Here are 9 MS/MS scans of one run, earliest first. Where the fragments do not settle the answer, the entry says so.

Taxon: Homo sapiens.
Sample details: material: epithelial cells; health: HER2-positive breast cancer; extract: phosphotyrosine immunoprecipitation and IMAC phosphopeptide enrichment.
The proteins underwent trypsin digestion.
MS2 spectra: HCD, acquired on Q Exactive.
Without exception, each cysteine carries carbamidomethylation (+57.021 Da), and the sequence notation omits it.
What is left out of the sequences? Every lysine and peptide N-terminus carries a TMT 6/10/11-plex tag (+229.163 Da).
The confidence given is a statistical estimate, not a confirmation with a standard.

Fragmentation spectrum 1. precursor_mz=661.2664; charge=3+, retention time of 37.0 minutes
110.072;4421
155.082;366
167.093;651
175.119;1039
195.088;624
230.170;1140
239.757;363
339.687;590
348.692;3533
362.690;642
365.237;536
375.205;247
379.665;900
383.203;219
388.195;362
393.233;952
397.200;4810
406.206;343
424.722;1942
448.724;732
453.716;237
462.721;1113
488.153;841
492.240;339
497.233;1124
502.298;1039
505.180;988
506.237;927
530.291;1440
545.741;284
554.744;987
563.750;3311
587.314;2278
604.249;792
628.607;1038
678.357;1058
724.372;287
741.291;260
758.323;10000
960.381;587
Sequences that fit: {"YHGHS[Phospho]MSDPGVSY[Phospho]R": "very strong, 98%"}
Elemental formula: C76[13C]4H119N22[15N]O30P2S
Share of listed intensity explained: 77%
Observed mass: 1980.777 Da
Assigned peaks: 175.12 is y1, 505.18 is y3, 604.25 is y4, 758.32 is y6, 379.67 is y6 2+, 960.38 is y8, 393.23 is b1, 530.29 is b2, 587.31 is b3, 724.37 is b4, 362.69 is b4 2+, 488.15 is y3-NH3, 741.29 is y6-NH3, 397.20 is b5-H3PO4 2+, 462.72 is b6-H3PO4 2+, 506.24 is b7-H3PO4 2+, 563.75 is b8-H3PO4 2+, 365.24 is a1, 502.30 is a2, 628.61 is p-H3PO4 3+, 155.08 is internal-PG, 167.09 is internal-HG-CO, 195.09 is internal-HG, 110.07 is imm. H, 230.17 is whole tag

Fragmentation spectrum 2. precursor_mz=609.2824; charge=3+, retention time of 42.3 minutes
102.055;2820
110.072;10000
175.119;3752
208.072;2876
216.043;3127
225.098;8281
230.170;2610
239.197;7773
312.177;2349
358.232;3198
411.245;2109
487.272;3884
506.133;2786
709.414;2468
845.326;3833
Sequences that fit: {"QEY[Phospho]DESGPSIVHR": "very strong, 98%"}
Elemental formula: C72[13C]4H118N20[15N]O29P
Share of listed intensity explained: 61%
Observed mass: 1824.825 Da
Assigned peaks: 175.12 is y1, 312.18 is y2, 411.25 is y3, 358.23 is b1, 487.27 is b2, 845.33 is b4, 102.06 is imm. E, 110.07 is imm. H, 216.04 is imm. Y(ph), 230.17 is whole tag

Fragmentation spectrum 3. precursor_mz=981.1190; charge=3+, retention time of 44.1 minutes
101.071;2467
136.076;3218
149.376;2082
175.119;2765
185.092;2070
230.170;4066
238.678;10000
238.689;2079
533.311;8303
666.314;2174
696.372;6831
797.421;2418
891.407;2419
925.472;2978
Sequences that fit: {"TTTYTQGVPPSQGDLEY[Phospho]QMSTTAR": "moderate, 70%", "TTTYTQGVPPS[Phospho]QGDLEYQMSTTAR": "very weak, 15%"}
Protein: Junction plakoglobin (JUP, P14923)
Observed mass: 2940.335 Da
Assigned peaks (best match): 175.12 is y1, 666.31 is y6, 533.31 is b3, 696.37 is b4, 797.42 is b5, 925.47 is b6, 185.09 is internal-PS, 101.07 is imm. Q, 136.08 is imm. Y, 230.17 is whole tag

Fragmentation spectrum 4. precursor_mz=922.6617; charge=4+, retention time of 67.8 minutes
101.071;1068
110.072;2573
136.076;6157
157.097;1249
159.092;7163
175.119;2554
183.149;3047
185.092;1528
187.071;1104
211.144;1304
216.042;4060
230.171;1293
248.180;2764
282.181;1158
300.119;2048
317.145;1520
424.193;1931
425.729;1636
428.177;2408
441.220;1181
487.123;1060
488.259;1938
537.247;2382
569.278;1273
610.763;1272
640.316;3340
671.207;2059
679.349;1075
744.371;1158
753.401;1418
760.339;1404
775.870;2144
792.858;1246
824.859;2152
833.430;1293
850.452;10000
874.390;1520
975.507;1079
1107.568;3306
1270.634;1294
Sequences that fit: {"LRS[Phospho]YEDM[Oxidation]IGEEVPSDQY[Phospho]YWAPLAQHER": "weak, 60%", "LRS[Phospho]YEDM[Oxidation]IGEEVPS[Phospho]DQYYWAPLAQHER": "very weak, 25%", "LRS[Phospho]YEDM[Oxidation]IGEEVPSDQYY[Phospho]WAPLAQHER": "very weak, 10%"}
Protein: Catenin delta-1 (CTNND1, O60716)
Observed mass: 3686.618 Da
Assigned peaks (best match): 175.12 is y1, 441.22 is y3, 569.28 is y4, 640.32 is y5, 753.40 is y6, 850.45 is y7, 425.73 is y7 2+, 1107.57 is y9, 1270.63 is y10, 537.25 is b6 2+, 610.76 is b7 2+, 760.34 is b10 2+, 824.86 is b11 2+, 874.39 is b12 2+, 424.19 is y3-NH3, 833.43 is y7-NH3, 975.51 is b6-H3PO4, 488.26 is b6-H3PO4 2+, 775.87 is b11-H3PO4 2+, 157.10 is internal-PS-CO, 183.15 is internal-PL-CO, 185.09 is internal-PS, 187.07 is internal-GE, 211.14 is internal-PL, 282.18 is internal-APL, 300.12 is internal-PSD, 428.18 is internal-PSDQ, 487.12 is internal-DQY[Phospho], 671.21 is internal-PSDQY[Phospho], 101.07 is imm. Q, 110.07 is imm. H, 136.08 is imm. Y, 159.09 is imm. W, 216.04 is imm. Y(ph), 230.17 is whole tag

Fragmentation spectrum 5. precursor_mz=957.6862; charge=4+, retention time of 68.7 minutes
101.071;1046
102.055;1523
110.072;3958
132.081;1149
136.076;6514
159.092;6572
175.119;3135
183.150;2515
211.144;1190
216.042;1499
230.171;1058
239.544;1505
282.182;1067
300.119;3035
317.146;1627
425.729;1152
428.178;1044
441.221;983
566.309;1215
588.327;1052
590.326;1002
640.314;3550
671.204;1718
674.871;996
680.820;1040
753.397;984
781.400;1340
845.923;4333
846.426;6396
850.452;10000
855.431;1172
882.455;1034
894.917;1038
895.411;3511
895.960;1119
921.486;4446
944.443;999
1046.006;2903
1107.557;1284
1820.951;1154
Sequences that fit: {"RLRS[Phospho]YEDMIGEEVPSDQY[Phospho]YWAPLAQHER": "weak, 50%", "RLRS[Phospho]YEDMIGEEVPSDQYY[Phospho]WAPLAQHER": "very weak, 30%", "RLRS[Phospho]YEDMIGEEVPS[Phospho]DQYYWAPLAQHER": "very weak, 15%"}
Protein: Catenin delta-1 (CTNND1, O60716)
Observed mass: 3826.716 Da
Assigned peaks (best match): 175.12 is y1, 441.22 is y3, 640.31 is y5, 753.40 is y6, 850.45 is y7, 425.73 is y7 2+, 921.49 is y8, 1107.56 is y9, 680.82 is b8 2+, 894.92 is b12 2+, 944.44 is b13 2+, 566.31 is b7-H3PO4 2+, 781.40 is b11-H3PO4 2+, 845.92 is b12-H3PO4 2+, 183.15 is internal-PL-CO, 211.14 is internal-PL, 282.18 is internal-APL, 300.12 is internal-PSD, 428.18 is internal-PSDQ, 671.20 is internal-PSDQY[Phospho], 101.07 is imm. Q, 102.06 is imm. E, 110.07 is imm. H, 136.08 is imm. Y, 159.09 is imm. W, 216.04 is imm. Y(ph), 230.17 is whole tag, 846.43 is b12-H3PO4 2+ isotope

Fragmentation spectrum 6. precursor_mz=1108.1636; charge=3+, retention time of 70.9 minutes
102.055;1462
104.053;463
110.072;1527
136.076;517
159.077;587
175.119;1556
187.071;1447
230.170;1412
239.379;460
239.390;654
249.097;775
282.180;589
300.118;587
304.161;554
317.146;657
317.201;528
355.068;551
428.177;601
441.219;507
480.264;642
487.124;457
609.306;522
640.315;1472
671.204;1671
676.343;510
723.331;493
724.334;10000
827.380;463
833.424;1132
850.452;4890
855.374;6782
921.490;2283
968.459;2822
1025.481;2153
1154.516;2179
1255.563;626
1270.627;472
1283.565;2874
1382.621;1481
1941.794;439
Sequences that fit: {"SYEDMIGEEVPSDQY[Phospho]YWAPLAQHER": "moderate, 70%", "SYEDMIGEEVPS[Phospho]DQYYWAPLAQHER": "very weak, 25%"}
Protein: Catenin delta-1 (CTNND1, O60716)
Observed mass: 3321.469 Da
Assigned peaks (best match): 175.12 is y1, 304.16 is y2, 441.22 is y3, 640.32 is y5, 850.45 is y7, 921.49 is y8, 1270.63 is y10, 317.20 is b1, 480.26 is b2, 609.31 is b3, 724.33 is b4, 855.37 is b5, 968.46 is b6, 1025.48 is b7, 1154.52 is b8, 1283.57 is b9, 1382.62 is b10, 833.42 is y7-NH3, 827.38 is a5, 1255.56 is a9, 159.08 is internal-GE-CO, 187.07 is internal-GE, 282.18 is internal-APL, 300.12 is internal-PSD, 428.18 is internal-PSDQ, 487.12 is internal-DQY[Phospho], 671.20 is internal-PSDQY[Phospho], 676.34 is internal-PLAQHE, 102.06 is imm. E, 104.05 is imm. M, 110.07 is imm. H, 136.08 is imm. Y, 230.17 is whole tag

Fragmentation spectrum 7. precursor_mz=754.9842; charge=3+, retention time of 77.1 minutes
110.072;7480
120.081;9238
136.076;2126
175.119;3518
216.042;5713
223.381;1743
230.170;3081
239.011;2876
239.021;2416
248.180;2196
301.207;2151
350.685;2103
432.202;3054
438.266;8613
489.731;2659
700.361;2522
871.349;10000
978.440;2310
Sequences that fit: {"AHFDYDPSDDPY[Phospho]VPCR": "strong, 90%"}
Elemental formula: C94[13C]4H137N23[15N]O34PS
Share of listed intensity explained: 84%
Protein: Protein PALS1 (PALS1, Q8N3R9)
Observed mass: 2261.931 Da
Assigned peaks: 175.12 is y1, 432.20 is y3, 871.35 is y6, 301.21 is b1, 438.27 is b2, 700.36 is b4, 350.69 is b4 2+, 489.73 is b6 2+, 110.07 is imm. H, 120.08 is imm. F, 136.08 is imm. Y, 216.04 is imm. Y(ph), 230.17 is whole tag

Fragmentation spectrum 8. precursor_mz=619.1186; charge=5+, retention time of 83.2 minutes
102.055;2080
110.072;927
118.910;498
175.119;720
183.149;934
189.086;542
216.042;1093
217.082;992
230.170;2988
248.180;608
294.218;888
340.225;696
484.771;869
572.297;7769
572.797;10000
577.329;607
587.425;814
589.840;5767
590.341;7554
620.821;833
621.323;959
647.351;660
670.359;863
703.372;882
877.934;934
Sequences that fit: {"KPTY[Phospho]DPVSEDQDPLSSDFKR": "strong, 85%"}
Elemental formula: C125[13C]12H215N29[15N]3O46P
Share of listed intensity explained: 87%
Protein: Activated CDC42 kinase 1 (TNK2, Q07912)
Observed mass: 3090.557 Da
Assigned peaks: 175.12 is y1, 340.23 is y3 2+, 484.77 is y6 2+, 589.84 is y8 2+, 647.35 is y9 2+, 587.43 is b1, 294.22 is b1 2+, 572.30 is b5 2+, 620.82 is b6 2+, 670.36 is b7 2+, 102.06 is imm. E, 216.04 is imm. Y(ph), 230.17 is whole tag, 572.80 is b5 2+ isotope, 590.34 is y8 2+ isotope, 621.32 is b6 2+ isotope

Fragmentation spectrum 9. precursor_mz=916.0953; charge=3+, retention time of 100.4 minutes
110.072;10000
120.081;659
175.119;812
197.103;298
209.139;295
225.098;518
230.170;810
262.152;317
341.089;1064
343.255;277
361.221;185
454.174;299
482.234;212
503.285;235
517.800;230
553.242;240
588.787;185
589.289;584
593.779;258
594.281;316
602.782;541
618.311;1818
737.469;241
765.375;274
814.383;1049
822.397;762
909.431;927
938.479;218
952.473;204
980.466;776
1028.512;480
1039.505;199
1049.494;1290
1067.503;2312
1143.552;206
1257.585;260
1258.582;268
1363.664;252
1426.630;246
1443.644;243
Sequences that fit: {"LCDFGSASHVADNDITPY[Phospho]LVSR": "very strong, 99%"}
Elemental formula: C113[13C]4H182N30[15N]O41PS
Share of listed intensity explained: 93%
Protein: Serine/threonine-protein kinase PRP4 homolog (PRP4K, Q13523)
Observed mass: 2745.264 Da
Assigned peaks: 175.12 is y1, 262.15 is y2, 361.22 is y3, 814.38 is y6, 1028.51 is y8, 1143.55 is y9, 1257.59 is y10, 1443.64 is y12, 343.26 is b1, 503.29 is b2, 618.31 is b3, 765.38 is b4, 822.40 is b5, 909.43 is b6, 980.47 is b7, 1067.50 is b8, 602.78 is b9 2+, 1426.63 is y12-NH3, 1049.49 is b8-H2O, 593.78 is b9-H2O 2+, 952.47 is a7, 1039.51 is a8, 197.10 is internal-SH-CO, 225.10 is internal-SH, 341.09 is internal-PY[Phospho], 454.17 is internal-PY[Phospho]L, 553.24 is internal-PY[Phospho]LV, 110.07 is imm. H, 120.08 is imm. F, 230.17 is whole tag, 594.28 is b9-H2O 2+ isotope, 1258.58 is y10 isotope